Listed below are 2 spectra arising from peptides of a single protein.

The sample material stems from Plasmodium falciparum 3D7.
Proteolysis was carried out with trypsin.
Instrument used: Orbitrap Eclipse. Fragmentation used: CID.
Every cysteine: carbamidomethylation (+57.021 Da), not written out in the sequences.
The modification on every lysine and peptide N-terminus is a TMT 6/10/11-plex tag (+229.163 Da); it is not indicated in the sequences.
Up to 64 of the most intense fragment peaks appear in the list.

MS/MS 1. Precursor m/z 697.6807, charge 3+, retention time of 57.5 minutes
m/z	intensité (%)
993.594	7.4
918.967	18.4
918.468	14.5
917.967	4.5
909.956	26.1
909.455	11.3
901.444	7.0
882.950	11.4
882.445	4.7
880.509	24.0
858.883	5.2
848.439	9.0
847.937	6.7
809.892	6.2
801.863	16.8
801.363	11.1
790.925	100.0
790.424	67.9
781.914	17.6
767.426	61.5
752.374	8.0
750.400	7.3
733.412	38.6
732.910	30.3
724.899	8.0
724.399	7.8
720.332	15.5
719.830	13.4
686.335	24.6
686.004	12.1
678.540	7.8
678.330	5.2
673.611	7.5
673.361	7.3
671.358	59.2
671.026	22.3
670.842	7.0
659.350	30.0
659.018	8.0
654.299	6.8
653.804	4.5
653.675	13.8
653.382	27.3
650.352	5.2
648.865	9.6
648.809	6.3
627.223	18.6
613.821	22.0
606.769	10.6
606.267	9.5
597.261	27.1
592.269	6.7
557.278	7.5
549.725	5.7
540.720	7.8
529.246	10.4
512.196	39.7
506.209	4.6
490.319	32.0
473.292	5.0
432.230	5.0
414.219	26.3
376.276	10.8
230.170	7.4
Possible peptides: {"S(+79.97)DDRNNSLINYNK": 0.99}
Peak annotations: intact tag 230.170 | y(1) 376.276 | b(2)-H3PO4 414.219 | y(2)-NH3 473.292 | y(2) 490.319 | b(6)++ 506.209 | b(2) 512.196 | b(3)-H3PO4 529.246 | b(7)-H2O++ 540.720 | b(7)++ 549.725 | b(8)-H3PO4++ 557.278 | b(8)-H2O++ 597.261 | b(8)++ 606.267 | b(8)++ isotope 606.769 | b(9)-H3PO4++ 613.821 | b(3) 627.223 | y(3) 653.382 | b(9)-H2O++ 653.804 | b(9)-NH3++ 654.299 | b(10)-H3PO4++ 670.842 | b(10)++ 719.830 | b(10)++ isotope 720.332 | y(10)-NH3++ 724.399 | y(10)-NH3++ isotope 724.899 | y(10)++ 732.910 | y(10)++ isotope 733.412 | y(4)-NH3 750.400 | b(11)-H3PO4++ 752.374 | y(4) 767.426 | y(11)-NH3++ 781.914 | y(11)++ 790.424 | y(11)++ isotope 790.925 | b(11)++ 801.363 | b(11)++ isotope 801.863 | y(12)++ 847.937 | y(12)++ isotope 848.439 | y(5) 880.509 | y(6) 993.594

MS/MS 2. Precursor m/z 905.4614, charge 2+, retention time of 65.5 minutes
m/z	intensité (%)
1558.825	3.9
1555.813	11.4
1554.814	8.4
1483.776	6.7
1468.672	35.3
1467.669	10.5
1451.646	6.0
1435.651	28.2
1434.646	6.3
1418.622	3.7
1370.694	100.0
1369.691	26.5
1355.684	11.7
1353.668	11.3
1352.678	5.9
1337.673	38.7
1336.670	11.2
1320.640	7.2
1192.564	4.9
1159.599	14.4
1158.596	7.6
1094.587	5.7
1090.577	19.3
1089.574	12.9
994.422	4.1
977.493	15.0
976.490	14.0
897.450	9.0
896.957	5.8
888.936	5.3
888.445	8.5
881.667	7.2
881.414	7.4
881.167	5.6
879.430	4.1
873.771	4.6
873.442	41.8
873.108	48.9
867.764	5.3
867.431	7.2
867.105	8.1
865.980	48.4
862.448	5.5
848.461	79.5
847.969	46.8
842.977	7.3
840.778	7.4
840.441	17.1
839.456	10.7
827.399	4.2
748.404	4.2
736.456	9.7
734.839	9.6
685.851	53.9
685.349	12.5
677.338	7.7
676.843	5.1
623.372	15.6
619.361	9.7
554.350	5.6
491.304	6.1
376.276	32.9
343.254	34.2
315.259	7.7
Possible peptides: {"LPNS(+79.97)INNEQDK": 0.99}
Peak annotations: a(1) 315.259 | b(1) 343.254 | y(1) 376.276 | y(2) 491.304 | b(3) 554.350 | y(3) 619.361 | b(4)-H3PO4 623.372 | y(10)-H3PO4++ 685.349 | b(5)-H3PO4 736.456 | y(4) 748.404 | y(5) 862.448 | parent-NH3++ 896.957 | parent-NH3++ isotope 897.450 | y(6) 976.490 | y(6) isotope 977.493 | y(7) 1089.574 | y(8)-H3PO4 1158.596 | b(10)-H3PO4 1336.670 | y(10)-H3PO4 1369.691 | b(10) 1434.646 | y(10) 1467.669

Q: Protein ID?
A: Uncharacterized protein (PF3D7_1016000, Q8IJN6).

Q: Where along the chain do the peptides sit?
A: LPNSINNEQDK (91-101), SDDRNNSLINYNK (210-222).

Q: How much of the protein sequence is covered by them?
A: 24 of 453 residues; coverage 5%.